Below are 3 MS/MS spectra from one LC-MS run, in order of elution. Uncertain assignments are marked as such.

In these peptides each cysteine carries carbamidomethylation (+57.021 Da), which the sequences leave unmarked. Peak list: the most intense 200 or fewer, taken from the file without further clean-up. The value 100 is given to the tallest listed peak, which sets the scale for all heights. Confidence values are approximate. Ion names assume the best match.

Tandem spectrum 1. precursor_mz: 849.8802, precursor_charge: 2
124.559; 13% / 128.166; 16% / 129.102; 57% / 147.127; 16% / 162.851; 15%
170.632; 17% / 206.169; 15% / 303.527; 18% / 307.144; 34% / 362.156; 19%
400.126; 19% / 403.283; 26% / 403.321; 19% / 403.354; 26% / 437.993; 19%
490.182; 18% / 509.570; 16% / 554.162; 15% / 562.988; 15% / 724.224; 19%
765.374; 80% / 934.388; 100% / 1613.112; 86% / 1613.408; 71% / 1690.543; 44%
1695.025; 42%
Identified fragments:
y1-H2O+ 129.102
y2+ 307.144
b7+ 765.374
y7+ 934.388
Suggested sequence: KGGFCSKPNQCQCK
Posterior probability: 0.60
Other possibilities: something unlisted (0.40)
Measured neutral mass: 1697.746 Da

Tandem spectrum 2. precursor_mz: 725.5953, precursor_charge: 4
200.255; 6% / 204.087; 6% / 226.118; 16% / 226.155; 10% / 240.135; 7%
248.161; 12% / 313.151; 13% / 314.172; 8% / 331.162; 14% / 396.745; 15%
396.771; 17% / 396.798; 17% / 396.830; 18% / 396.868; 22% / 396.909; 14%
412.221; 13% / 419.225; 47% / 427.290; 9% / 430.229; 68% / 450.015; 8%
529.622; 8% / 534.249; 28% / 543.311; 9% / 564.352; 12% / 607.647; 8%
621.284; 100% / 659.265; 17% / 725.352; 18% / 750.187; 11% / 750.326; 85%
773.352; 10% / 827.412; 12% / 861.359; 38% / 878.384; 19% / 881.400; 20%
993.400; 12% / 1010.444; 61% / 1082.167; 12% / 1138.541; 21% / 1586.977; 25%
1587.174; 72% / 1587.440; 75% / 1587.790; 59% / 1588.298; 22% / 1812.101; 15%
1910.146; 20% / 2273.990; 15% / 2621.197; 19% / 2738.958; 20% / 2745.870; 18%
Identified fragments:
PK internal 226.155
y2+ 248.161
b3-H2O+ 313.151
b6-NH3++ 314.172
b3+ 331.162
b4-H2O+ 412.221
y4+ 419.225
VITI internal 427.290
b4+ 430.229
y5+ 534.249
b5+ 543.311
y6+ 621.284
y7+ 750.326
y8-NH3+ 861.359
y8+ 878.384
Suggested sequence: SDKVITIVHSNPKDEENDQESDGNTK
Posterior probability: 0.90
Other possibilities: none in contention
Modifications: none
Precursor error: +1.4 ppm
Measured neutral mass: 2898.352 Da
Order not fixed by the main ion series: S1-K3, T6-D18, G23-N24, T25-K26

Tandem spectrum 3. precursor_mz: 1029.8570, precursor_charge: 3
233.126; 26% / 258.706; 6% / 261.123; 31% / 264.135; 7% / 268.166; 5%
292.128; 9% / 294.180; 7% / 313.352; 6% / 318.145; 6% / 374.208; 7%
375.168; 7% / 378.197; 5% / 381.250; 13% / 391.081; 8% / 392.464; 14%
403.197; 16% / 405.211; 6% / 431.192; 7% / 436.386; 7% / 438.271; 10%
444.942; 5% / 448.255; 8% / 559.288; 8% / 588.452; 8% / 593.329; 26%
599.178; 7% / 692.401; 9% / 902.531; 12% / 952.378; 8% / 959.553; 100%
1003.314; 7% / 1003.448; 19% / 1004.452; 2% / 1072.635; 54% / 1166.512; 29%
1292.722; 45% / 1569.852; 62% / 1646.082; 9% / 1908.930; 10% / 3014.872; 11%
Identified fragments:
YP-CO internal 233.126
YP internal 261.123
a2+ 264.135
LGP internal 268.166
b2+ 292.128
y2+ 294.180
PYL internal 374.208
LGPI internal 381.250
y3-H2O+ 405.211
b4-NH3+ 431.192
PYLGQ internal 559.288
y5+ 593.329
y6+ 692.401
y8+ 902.531
y9+ 959.553
b9+ 1003.448
b9+ isotope 1004.452
y10+ 1072.635
b10+ 1166.512
y12+ 1292.722
Suggested sequence: QYGVFSSAYYPYLGQAGYLGPIVAVEFK
Posterior probability: 0.90
Other possibilities: none in contention
Modifications: none
Precursor error: +2.0 ppm
Measured neutral mass: 3086.549 Da
Order not fixed by the main ion series: Q1-Y2, G3-Y9, P11-A16, G17-Y18, P21-I22, A24-E26, F27-K28

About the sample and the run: The material is from Schistosoma mansoni. The digestion used trypsin.